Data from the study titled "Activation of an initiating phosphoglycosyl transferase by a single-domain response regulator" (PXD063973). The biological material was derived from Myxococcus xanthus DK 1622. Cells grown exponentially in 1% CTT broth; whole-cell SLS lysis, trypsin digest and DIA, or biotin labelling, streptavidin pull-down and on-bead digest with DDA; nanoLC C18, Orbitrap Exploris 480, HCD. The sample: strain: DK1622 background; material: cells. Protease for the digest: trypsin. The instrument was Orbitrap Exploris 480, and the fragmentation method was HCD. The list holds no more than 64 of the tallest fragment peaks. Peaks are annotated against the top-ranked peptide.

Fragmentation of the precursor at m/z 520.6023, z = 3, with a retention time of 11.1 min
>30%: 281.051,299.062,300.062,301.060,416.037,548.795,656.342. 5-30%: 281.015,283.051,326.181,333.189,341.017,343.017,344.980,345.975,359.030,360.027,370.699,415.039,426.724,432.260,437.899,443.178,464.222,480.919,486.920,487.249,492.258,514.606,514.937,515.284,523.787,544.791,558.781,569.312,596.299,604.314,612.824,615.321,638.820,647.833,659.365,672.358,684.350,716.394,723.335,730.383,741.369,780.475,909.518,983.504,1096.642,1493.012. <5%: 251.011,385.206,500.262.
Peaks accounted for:
y3 +TGR: 333.19
y4 +V: 432.26
y5 +H: 569.31
y6 +D: 684.35
y7 +G: 741.37
y9 +NK: 983.50
y9 2+: 492.26
y10 2+ +I: 548.80
y11 2+ +Q: 612.82
y12 2+ +S: 656.34
y12 3+: 437.90
y13 3+ +F: 486.92
b4: 464.22
y8-NH3 2+: 426.72
y11-NH3 2+: 604.31
y12-NH3 2+: 647.83
b9-H2O 2+: 487.25
precursor-H2O 3+: 514.61
precursor-NH3 3+: 514.94
Best match: TFSQINKGDHVTGR
Match confidence: secure
PTMs: none
Error: -0.1 ppm
Share of listed intensity explained: 38%
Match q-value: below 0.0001
Species: Myxococcus xanthus